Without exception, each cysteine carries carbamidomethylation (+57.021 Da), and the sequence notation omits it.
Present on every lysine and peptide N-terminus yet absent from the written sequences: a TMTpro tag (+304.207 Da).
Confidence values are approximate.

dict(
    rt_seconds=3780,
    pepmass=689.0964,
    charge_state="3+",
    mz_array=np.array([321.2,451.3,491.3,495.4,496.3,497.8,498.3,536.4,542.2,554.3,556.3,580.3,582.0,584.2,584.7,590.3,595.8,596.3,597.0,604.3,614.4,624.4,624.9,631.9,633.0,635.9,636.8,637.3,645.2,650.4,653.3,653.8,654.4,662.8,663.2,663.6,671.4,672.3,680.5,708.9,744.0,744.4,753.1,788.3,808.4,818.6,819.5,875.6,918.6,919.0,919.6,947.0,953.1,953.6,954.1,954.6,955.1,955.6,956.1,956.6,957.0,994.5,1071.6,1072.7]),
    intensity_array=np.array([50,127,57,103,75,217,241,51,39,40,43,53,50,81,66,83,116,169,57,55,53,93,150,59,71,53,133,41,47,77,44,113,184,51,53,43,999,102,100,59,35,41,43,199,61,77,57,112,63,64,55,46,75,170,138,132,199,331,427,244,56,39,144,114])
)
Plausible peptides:
1. WAKPVGPAAQK	99%
Mods: only the fixed ones
Molecular formula: C78[13C]21H160N18[15N]6O22
Calculated mass: 2064.2666 Da
Explained intensity: 21%
Bond coverage: 6 of 10
Protein: Alpha-glucosides-binding periplasmic protein AglE (KY5_3136, A0A291Q9P4)
Species: Streptomyces formicae
Order not fixed by the main ion series: A2-K3, P4-V5, P7-A8, A9-Q10
Ions assigned: 451.3 (y1); 491.3 (b1); 498.3 (b3++); 536.4 (y8++); 596.3 (b5++); 624.4 (b6++); 650.4 (y3); 788.3 (y10++); 818.6 (y5); 875.6 (y6); 994.5 (b3); 1071.6 (y8); 1072.7 (y8 isotope)

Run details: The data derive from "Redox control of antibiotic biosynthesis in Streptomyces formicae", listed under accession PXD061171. The specimen is from Streptomyces formicae. Sample conditions: material: whole-cell biomass; medium: SFM agar; time: 5 days growth. Enzymatic digestion was performed using trypsin. Measured on Orbitrap Eclipse (CID). MS2 resolution: low (0.5 m/z tolerance).